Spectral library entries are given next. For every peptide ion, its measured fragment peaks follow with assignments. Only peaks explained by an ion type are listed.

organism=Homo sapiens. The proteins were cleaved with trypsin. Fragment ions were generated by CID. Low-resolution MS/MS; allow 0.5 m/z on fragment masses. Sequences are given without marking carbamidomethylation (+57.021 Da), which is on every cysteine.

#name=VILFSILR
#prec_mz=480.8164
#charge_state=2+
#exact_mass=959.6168
m/z,relative abundance,Annotation
748.46,100,y6
635.37,34,y5
213.09,29,b2
749.42,27,y6 isotope
185.21,20,a2
488.32,16,y4
326.25,12,b3
473.28,9,b4
471.83,8,prec-H2O^2
636.40,8,y5 isotope
374.73,6,y6^2
401.32,6,y3
445.27,5,a4
288.31,3,y2
786.57,3,b7
861.56,2,y7
560.27,2,b5
489.34,2,y4 isotope
//
How sure: confident

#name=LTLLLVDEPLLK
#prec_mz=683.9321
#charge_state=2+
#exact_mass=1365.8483
m/z,relative abundance,Annotation
813.61,100,y7
675.05,46,prec-H2O^2
714.40,41,y6
653.55,39,b6
926.47,38,y8
423.25,33,b4-H2O
814.55,23,y7 isotope
554.44,22,b5
470.32,21,y4
897.55,18,b8
536.35,17,b5-H2O
635.52,16,b6-H2O
654.42,16,b6 isotope
627.35,14,y11^2
1220.71,12,b11
927.52,12,y8 isotope
//
How sure: confident

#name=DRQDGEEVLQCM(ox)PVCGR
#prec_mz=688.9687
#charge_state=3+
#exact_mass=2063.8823
m/z,relative abundance,Annotation
588.32,100,y5
739.45,94,b12^2
837.56,81,b14^2
917.62,68,b15^2
665.96,57,b11^2
895.45,51,y7
929.46,48,b8
392.22,39,y3
521.93,39,b9^2
585.90,36,b10^2
448.37,34,y7^2
512.33,32,y8^2
1023.49,32,y8
589.32,31,y5 isotope
735.36,30,y6
465.44,29,b8^2
896.38,19,y7 isotope
1024.47,17,y8 isotope
1042.53,17,b9
930.48,16,b8 isotope
830.37,14,b7
1170.62,13,b10
1171.62,11,b10 isotope
//
How sure: confident

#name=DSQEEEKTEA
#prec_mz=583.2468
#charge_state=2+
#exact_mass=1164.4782
m/z,relative abundance,Annotation
538.86,100,b9^2
529.86,69,b9-H2O^2
574.17,29,prec-H2O^2
947.42,19,b8
718.30,11,b6
465.40,10,b8-H2O^2
846.34,10,b7
948.42,10,b8 isotope
482.34,8,y8^2
835.42,7,y7
706.35,7,y6
448.26,6,y4
460.16,6,b4
930.44,6,b8-NH3
577.29,5,y5
929.44,5,b8-H2O
201.14,4,y2-H2O
1076.49,3,b9
560.27,3,y5-NH3
700.25,3,b6-H2O
847.36,3,b7 isotope
559.24,3,y5-H2O
320.17,3,y3
719.27,2,b6 isotope
219.11,2,y2
//
How sure: confident